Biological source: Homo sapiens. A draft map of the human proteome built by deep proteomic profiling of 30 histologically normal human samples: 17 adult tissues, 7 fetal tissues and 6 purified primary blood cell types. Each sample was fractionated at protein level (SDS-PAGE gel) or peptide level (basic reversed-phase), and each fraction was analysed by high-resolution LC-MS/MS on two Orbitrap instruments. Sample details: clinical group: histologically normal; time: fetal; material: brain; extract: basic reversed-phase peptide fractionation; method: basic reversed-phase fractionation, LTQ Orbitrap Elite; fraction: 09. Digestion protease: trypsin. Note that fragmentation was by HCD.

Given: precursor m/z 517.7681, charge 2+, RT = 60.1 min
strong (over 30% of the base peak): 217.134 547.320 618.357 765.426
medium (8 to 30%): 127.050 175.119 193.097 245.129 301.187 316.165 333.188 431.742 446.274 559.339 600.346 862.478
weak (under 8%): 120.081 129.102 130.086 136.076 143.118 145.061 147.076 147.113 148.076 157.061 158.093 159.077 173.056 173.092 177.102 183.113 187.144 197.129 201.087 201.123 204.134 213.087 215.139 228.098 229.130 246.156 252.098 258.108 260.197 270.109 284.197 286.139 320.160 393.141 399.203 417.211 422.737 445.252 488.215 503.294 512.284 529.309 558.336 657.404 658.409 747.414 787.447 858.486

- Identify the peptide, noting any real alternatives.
  1. GDPFATLSAR (almost certain, 99%)

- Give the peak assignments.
  618.357: y(6) | 765.426: y(7) | 217.134: PF-CO internal | 547.320: y(5) | 245.129: PF internal | 175.119: y(1) | 862.478: y(8) | 446.274: y(4) | 316.165: y(3)-NH3 | 600.346: y(6)-H2O | 333.188: y(3) | 431.742: y(8)++ | 120.081: F immonium | 747.414: y(7)-H2O | 158.093: y(1)-NH3 | 270.109: b(3) | 201.123: LS internal | 246.156: y(2) | 422.737: y(8)-H2O++ | 213.087: DP internal | 183.113: LS-H2O internal | 229.130: y(2)-NH3 | 173.056: b(2) | 197.129: TL-H2O internal | 145.061: a(2) | 529.309: y(5)-H2O | 215.139: TL internal | 187.144: TL-CO internal | 252.098: b(3)-H2O | 417.211: PFAT internal | 173.092: AT internal | 488.215: b(5) | 159.077: SA internal | 320.160: FAT internal

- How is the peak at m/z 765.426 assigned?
  What appears at m/z 765.426 is y(7), namely the last 7 residues (FATLSAR), charge 1+.

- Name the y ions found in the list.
  y1, y2, y3, y4, y5, y6, y7 and y8.

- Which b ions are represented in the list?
  b2, b3 and b5.

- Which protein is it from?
  N-terminal kinase-like protein (SCYL1, Q96KG9), residues 736 to 745.